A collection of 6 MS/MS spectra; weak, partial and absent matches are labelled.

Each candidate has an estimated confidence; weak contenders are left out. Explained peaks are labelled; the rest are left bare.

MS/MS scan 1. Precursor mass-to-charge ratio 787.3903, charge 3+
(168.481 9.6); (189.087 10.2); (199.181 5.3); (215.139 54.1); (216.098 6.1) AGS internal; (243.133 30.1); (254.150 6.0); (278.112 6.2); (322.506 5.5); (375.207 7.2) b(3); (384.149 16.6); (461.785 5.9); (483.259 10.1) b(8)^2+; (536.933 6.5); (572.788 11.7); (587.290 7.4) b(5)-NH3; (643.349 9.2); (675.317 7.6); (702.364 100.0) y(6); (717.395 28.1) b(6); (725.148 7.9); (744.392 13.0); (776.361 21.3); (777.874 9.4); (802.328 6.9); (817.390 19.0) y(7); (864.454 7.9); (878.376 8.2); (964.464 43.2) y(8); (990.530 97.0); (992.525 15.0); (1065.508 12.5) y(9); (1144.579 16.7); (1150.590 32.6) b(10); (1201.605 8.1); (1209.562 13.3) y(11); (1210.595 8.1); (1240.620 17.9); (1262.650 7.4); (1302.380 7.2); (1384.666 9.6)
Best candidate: KVM[Oxidation]TQIFTNAGSTFDPESELK at M+1, probability 90%
Explained intensity: 39%
From protein: Subtilase family protein (SAMN05444388_101751, A0A1M5H8U8)
Precursor neutral mass: 2359.149 Da (M+1 peak)

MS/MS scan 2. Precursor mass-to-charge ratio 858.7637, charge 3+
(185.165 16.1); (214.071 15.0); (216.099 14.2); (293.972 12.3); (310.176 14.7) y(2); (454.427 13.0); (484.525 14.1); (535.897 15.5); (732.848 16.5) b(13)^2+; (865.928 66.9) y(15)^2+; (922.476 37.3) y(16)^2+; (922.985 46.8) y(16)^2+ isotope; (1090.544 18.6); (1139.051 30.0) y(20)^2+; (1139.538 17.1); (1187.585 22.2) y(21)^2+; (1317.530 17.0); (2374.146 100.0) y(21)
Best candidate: ISPDGNFLYVSDRVDAN[Deamidated]SITVYK, probability 70%; alternatively none of these, probability 30%
Precursor neutral mass: 2573.269 Da

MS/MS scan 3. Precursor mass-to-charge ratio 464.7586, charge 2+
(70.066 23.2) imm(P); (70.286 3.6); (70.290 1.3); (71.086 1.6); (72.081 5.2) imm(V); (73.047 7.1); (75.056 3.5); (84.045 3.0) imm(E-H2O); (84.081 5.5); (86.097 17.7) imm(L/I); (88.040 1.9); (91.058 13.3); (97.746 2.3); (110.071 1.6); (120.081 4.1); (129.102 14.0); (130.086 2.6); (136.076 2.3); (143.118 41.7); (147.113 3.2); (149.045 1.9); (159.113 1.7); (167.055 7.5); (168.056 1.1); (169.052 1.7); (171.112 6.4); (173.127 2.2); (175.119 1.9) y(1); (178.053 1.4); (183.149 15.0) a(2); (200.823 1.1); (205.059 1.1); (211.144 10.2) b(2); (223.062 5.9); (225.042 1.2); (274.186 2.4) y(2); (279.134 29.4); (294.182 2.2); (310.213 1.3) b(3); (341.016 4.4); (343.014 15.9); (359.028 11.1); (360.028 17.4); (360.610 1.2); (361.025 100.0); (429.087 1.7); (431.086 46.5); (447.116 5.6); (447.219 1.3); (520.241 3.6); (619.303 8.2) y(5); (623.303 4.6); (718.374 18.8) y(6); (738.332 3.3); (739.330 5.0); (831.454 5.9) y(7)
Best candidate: PLVSEEVR, probability 60%; alternatively none of these, probability 40%
Precursor neutral mass: 927.503 Da

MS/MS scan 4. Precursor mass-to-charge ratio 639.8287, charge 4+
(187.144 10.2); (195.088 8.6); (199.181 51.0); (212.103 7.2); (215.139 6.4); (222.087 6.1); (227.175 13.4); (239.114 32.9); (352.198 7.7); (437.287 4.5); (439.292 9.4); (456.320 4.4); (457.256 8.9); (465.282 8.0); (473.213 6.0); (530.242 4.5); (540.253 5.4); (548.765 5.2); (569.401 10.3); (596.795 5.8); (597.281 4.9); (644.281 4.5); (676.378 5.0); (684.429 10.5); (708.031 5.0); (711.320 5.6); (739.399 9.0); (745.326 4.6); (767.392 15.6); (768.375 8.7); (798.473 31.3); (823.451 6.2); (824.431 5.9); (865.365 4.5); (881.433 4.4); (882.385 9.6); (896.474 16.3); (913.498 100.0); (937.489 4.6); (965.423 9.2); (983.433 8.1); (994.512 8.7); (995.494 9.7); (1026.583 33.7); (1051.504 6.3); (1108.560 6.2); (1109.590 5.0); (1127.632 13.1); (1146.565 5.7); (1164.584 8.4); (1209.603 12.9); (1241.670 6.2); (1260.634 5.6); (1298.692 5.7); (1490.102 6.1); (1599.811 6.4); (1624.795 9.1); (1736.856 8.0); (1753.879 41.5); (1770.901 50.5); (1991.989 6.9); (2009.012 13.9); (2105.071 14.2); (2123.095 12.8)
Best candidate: no peptide assigned
Precursor neutral mass: 2555.286 Da

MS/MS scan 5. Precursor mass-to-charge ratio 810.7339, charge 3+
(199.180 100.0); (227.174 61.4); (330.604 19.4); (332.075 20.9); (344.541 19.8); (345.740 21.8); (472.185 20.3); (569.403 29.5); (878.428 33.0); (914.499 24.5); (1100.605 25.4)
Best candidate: not identified
Precursor neutral mass: 2429.180 Da

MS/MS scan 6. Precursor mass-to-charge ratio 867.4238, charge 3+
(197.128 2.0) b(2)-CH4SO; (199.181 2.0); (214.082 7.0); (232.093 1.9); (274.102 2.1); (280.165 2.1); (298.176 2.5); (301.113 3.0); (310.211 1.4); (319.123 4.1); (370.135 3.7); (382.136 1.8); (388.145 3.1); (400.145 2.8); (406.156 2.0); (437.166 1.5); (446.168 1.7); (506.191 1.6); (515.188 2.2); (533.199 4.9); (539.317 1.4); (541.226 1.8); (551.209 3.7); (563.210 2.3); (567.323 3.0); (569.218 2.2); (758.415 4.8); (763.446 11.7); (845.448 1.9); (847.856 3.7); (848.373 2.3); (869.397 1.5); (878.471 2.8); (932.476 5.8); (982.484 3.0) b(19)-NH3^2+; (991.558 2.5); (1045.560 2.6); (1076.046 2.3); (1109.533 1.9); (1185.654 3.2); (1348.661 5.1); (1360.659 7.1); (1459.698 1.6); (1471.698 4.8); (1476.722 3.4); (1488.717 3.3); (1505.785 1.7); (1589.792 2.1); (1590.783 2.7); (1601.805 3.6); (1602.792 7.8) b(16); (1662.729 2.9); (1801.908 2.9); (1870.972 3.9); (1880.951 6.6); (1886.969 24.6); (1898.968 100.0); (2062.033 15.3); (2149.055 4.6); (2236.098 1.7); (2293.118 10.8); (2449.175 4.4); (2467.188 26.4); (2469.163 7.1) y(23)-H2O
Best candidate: LM[Oxidation]GGSGTDNLAVVKQN[Deamidated]LHQEEQSK, probability 20%; alternatively LM[Oxidation]GGSGTDN[Deamidated]LAVVKQNLHQEEQSK, probability 20%; alternatively DSSPTPC[Carbamidomethyl]VYAM[Oxidation]TGIIIDPVPTPPR, probability 10%; alternatively LM[Oxidation]GGSGTDNLAVVKQNLHQ[Deamidated]EEQSK, probability 5%; alternatively none of these, probability 45%
Precursor neutral mass: 2599.250 Da

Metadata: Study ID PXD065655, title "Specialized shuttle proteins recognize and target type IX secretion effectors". organism=Flavobacterium johnsoniae. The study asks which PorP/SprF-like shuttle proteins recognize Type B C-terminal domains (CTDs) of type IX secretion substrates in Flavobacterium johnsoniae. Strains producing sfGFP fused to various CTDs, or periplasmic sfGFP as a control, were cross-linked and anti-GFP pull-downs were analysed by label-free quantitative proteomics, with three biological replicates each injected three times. Digested with trypsin. What were the spectra measured on? Q Exactive Plus. Fragment peaks have been charge-reduced to 1+ wherever their charge could be determined.